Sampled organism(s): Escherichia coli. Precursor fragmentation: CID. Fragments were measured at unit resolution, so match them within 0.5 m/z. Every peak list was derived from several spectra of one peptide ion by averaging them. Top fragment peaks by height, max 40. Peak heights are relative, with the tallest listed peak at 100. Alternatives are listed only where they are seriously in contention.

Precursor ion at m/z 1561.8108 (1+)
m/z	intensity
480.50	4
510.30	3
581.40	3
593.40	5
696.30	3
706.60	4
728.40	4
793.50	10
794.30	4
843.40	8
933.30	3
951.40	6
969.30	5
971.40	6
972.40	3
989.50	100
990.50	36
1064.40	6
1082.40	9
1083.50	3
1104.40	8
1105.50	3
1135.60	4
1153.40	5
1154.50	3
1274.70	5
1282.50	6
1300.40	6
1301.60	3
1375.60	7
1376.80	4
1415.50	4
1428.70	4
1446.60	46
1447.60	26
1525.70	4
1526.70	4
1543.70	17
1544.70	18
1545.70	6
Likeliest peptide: DATGIDPVSLIAFDK - very strong
PTMs: none
Formula: C70H112N16O24
Calculated monoisotopic mass: 1560.8035 Da
Order not shown by the fragments: T3-I5, P7-L10, F13-D14
Annotation:
480.50	4	unassigned
510.30	3	unassigned
581.40	3	unassigned
593.40	5	unassigned
696.30	3	unassigned
706.60	4	unassigned
728.40	4	unassigned
793.50	10	unassigned
794.30	4	unassigned
843.40	8	unassigned
933.30	3	unassigned
951.40	6	b10-H2O
969.30	5	b10
971.40	6	unassigned
972.40	3	unassigned
989.50	100	y9
990.50	36	y9 isotope
1064.40	6	b11-H2O
1082.40	9	b11
1083.50	3	b11 isotope
1104.40	8	y10
1105.50	3	y10 isotope
1135.60	4	unassigned
1153.40	5	b12
1154.50	3	b12 isotope
1274.70	5	unassigned
1282.50	6	b13-H2O
1300.40	6	unassigned
1301.60	3	unassigned
1375.60	7	y13
1376.80	4	unassigned
1415.50	4	b14
1428.70	4	unassigned
1446.60	46	y14
1447.60	26	y14 isotope
1525.70	4	unassigned
1526.70	4	unassigned
1543.70	17	prec-H2O
1544.70	18	prec-NH3
1545.70	6	unassigned